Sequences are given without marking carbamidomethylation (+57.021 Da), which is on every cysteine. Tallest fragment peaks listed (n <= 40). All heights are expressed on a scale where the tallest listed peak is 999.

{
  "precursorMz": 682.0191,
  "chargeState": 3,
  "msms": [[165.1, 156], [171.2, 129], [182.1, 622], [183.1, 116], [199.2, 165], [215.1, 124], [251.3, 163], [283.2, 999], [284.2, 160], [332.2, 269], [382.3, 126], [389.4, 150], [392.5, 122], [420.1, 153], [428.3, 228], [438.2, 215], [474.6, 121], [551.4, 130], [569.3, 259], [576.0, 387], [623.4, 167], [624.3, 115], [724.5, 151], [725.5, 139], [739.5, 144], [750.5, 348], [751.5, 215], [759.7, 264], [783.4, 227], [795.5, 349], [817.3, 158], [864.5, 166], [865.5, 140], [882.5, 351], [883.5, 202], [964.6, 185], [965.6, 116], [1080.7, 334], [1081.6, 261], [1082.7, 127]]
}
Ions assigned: {"y1": 182.1, "y2": 283.2, "y9": 964.6, "b2": 251.3, "b3": 382.3, "b6": 623.4, "b7": 724.5, "b8": 795.5, "b9": 882.5, "b11": 1080.7, "b9-H2O": 864.5, "b9 isotope": 883.5, "y9 isotope": 965.6, "b11 isotope": 1081.6}
Likeliest peptide: LHMAGLTASPTPPSSSIITY
Conf.: almost certain
Also possible: -
Modifications: none | Elemental formula: C91H146N22O29S | Calculated mass: 2043.0347 Da | Mass error: +0.4 ppm | Intensity explained: 47% | Specificity: one end was not made by the enzyme | Order taken from the database: L1-H2, A4-L6, P10-T11, P12-I18

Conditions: The specimen is from Homo sapiens. The digestion used trypsin. Instrument = Orbitrap Fusion Lumos. Fragments were measured at unit resolution, so match them within 0.5 m/z.